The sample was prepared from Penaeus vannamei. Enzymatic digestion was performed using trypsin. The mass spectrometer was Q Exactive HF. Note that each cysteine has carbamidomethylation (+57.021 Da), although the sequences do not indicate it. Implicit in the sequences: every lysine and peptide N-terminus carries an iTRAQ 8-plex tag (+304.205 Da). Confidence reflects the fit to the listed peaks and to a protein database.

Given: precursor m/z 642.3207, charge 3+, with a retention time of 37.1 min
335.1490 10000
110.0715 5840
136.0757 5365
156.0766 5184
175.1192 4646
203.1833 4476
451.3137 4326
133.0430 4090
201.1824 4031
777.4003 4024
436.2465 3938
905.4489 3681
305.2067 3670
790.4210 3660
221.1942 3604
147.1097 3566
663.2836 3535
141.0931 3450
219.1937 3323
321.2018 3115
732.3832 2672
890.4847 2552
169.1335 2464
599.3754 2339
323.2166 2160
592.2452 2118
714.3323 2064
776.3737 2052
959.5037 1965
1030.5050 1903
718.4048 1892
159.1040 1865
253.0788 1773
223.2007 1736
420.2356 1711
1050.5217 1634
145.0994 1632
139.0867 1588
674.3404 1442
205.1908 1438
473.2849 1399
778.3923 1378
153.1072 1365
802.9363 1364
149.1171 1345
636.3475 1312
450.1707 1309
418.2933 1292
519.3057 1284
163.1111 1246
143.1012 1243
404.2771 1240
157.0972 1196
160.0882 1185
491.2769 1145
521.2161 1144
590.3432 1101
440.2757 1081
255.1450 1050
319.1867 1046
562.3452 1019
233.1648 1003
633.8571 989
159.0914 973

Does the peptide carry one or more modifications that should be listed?
Yes, record deamidation on N14.

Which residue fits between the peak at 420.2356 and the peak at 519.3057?
The gap equals 99.0701 and corresponds to valine (V), which has a residue mass of 99.0684.

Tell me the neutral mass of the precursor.
The expression (m/z − 1.00728) × 3 evaluates to 1923.940 Da.

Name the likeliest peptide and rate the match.
DVGGSGICVIAAAN(deam)CR
Conf.: very strong, 99%
Also possible: none close

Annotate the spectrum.
133.0430 immonium C(cam); 175.1192 y(1); 335.1490 y(2); 420.2356 b(1); 450.1707 y(3); 519.3057 b(2); 521.2161 y(4); 592.2452 y(5); 663.2836 y(6); 776.3737 y(7); 777.4003 b(6); 890.4847 b(7); 1050.5217 b(8)

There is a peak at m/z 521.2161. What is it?
The ion observed at m/z 521.2161 is y(4). It represents the last 4 residues (ANCR), charge 1+.

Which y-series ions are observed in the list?
y1, y2, y3, y4, y5, y6 and y7.

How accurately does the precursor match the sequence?
Taking 642.3223 as the calculated m/z, the error equals -2.4 ppm.